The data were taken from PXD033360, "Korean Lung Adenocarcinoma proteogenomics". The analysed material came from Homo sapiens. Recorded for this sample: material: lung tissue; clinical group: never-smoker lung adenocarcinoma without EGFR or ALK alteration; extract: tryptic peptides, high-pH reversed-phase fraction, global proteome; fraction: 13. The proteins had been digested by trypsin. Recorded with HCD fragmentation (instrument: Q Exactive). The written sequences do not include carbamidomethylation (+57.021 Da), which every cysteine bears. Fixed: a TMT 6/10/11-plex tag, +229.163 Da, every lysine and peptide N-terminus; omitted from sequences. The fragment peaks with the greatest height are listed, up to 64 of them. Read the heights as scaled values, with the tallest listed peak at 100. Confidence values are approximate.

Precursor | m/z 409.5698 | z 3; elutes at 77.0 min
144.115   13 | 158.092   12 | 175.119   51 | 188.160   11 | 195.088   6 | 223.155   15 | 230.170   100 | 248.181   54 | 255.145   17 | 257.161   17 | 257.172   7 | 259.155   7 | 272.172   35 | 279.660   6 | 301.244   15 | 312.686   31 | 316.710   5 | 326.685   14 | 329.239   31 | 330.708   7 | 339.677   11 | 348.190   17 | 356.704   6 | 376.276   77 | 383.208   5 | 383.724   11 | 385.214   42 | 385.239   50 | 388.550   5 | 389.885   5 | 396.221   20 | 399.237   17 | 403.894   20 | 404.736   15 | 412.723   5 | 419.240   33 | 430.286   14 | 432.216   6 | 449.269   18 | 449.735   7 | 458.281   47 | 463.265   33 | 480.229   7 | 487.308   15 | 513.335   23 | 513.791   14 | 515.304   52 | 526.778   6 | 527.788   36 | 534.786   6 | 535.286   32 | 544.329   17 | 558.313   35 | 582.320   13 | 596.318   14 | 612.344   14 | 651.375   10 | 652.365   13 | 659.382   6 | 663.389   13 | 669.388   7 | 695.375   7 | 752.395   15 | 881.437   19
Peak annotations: y1 175.119, y2 272.172, y3 419.240, y5++ 356.704, y6++ 385.214, y7++ 449.735, b1 329.239, b2 458.281, b3 515.304, b4 652.365, b4++ 326.685, b5++ 404.736, y1-NH3 158.092, y2-NH3 255.145, y4-NH3 558.313, y4-NH3++ 279.660, y5-NH3 695.375, y5-NH3++ 348.190, y6-NH3 752.395, y7-NH3 881.437, b5-NH3++ 396.221, a1 301.244, a2 430.286, a3 487.308, precursor-NH3+++ 403.894, int GH 195.088, int EGHR 480.229, intact tag 230.170
Leading candidate: VEGHRFPR, high
PTMs: only the fixed ones; Molecular formula: C52[13C]4H88N17[15N]O13; Monoisotopic mass: 1225.6883 Da; Intensity explained: 52%; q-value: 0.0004; Protein's organism: Homo sapiens; Stretches of unproven order: none